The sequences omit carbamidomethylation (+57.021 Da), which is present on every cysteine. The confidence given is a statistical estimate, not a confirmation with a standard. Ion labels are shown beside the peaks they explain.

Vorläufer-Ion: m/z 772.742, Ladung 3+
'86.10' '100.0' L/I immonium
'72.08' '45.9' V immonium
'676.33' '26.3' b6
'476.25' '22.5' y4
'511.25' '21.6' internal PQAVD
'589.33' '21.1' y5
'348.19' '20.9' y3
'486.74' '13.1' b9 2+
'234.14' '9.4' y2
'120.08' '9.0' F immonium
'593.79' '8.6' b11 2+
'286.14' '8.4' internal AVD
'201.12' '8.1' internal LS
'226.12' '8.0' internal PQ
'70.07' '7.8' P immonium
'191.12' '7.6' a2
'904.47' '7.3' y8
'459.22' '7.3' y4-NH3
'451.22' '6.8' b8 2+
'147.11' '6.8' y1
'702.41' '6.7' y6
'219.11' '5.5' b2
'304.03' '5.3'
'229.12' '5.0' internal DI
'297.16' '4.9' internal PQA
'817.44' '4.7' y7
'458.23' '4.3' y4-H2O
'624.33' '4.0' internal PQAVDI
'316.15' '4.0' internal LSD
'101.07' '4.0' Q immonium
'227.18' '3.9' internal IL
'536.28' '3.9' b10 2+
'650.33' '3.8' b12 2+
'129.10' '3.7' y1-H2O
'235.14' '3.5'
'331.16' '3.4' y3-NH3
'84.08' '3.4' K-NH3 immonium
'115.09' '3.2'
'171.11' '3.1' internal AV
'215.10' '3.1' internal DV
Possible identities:
- AFDKDVPQAVDILSDILQNSK | very strong
PTMs: none; Formula: C102H166N26O35; Calculated mass: 2315.2009 Da; Matched intensity: 97%; Bonds covered: 15 of 20; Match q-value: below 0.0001; Source protein: mitochondrial processing peptidase (CNAG_03507, J9VYC1); Residues: 95-115; Organism: Cryptococcus neoformans; Neutral mass: 2315.204 Da; Order not fixed by the main ion series: A1-F2, D3-V6, P7-Q8

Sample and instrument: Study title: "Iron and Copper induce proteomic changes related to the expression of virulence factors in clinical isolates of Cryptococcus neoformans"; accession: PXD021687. Species: Cryptococcus neoformans VNI. Experimental condition: strain: clinical isolate 2807 (VNI); material: cytoplasmic protein extract of yeast cells; medium: minimal medium. Proteolysis was carried out with trypsin. Which instrument? Q Exactive HF.